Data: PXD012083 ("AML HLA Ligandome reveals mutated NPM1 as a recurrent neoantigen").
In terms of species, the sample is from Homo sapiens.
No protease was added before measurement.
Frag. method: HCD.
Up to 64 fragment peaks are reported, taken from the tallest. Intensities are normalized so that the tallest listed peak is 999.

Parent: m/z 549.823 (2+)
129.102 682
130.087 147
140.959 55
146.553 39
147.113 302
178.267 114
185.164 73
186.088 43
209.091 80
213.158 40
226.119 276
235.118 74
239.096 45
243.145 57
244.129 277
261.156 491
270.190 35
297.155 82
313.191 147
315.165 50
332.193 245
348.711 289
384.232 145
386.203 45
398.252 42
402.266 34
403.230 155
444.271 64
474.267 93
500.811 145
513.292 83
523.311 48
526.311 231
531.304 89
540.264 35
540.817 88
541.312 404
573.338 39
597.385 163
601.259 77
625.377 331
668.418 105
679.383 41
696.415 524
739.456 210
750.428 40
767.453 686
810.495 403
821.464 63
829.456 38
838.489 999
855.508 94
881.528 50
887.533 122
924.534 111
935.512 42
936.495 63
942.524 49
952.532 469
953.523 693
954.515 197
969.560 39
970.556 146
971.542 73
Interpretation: RIAGQVAAANK [99%]
Monoisotopic mass: 1097.6305 Da
Explained intensity: 73%
Bond coverage: 8 of 10
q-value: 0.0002
Source protein: Small ribosomal subunit protein eS19 (RPS19, P39019)
Location: 133-143
Precursor neutral mass: 1097.631 Da
Residues whose order the peaks leave open: R1-I2, A3-G4
Peak annotations:
147.113: y1
261.156: y2
332.193: y3
403.230: y4
474.267: y5
573.338: y6
829.456: y9
270.190: b2
398.252: b4
526.311: b5
625.377: b6
313.191: b6 2+
696.415: b7
348.711: b7 2+
767.453: b8
384.232: b8 2+
838.489: b9
952.532: b10
129.102: y1-H2O
130.087: y1-NH3
243.145: y2-H2O
244.129: y2-NH3
315.165: y3-NH3
386.203: y4-NH3
679.383: b7-NH3
750.428: b8-NH3
821.464: b9-NH3
935.512: b10-NH3
597.385: a6
668.418: a7
739.456: a8
810.495: a9
924.534: a10
540.817: precursor-H2O 2+
541.312: precursor-NH3 2+
186.088: GQ internal